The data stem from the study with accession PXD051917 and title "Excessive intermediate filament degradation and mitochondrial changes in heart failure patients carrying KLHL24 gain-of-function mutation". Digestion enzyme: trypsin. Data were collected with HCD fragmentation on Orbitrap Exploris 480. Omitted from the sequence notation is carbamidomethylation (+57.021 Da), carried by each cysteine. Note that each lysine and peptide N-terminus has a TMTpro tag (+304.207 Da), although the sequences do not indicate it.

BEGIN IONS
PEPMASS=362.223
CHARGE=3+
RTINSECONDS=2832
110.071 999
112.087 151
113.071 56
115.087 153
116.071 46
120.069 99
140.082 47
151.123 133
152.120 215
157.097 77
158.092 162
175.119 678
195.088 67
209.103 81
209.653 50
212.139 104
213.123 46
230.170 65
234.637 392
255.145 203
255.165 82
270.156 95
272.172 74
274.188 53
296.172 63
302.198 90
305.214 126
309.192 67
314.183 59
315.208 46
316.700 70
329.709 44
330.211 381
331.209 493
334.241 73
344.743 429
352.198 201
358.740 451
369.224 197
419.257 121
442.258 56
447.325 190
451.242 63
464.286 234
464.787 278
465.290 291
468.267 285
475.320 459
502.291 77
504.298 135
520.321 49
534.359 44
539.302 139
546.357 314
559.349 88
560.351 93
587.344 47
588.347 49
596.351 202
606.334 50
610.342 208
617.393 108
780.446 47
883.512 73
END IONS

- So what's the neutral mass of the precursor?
  First m/z − 1.00728, then × 3: 1083.647 Da.

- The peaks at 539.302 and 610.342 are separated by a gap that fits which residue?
  The two peaks differ by 71.040; this matches alanine (A), residue mass 71.037.

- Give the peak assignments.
  y1 +R: 175.119
y2 +V: 274.188
y3 +G: 331.209
y4 +H: 468.267
y4^2: 234.637
y5 +A: 539.302
y5^2: 270.156
y6 +A: 610.342
b2 +GI: 475.320
b3 +A: 546.357
b4 +A: 617.393
y1-NH3: 158.092
y3-NH3: 314.183
y4-NH3: 451.242
a1: 334.241
a2: 447.325
int(GV): 157.097
int(HG): 195.088
int(AH): 209.103
immonium H: 110.071
immonium R-NH3: 112.087
cleaved tag: 305.214

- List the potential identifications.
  {"GIAAHGVR": "99%"}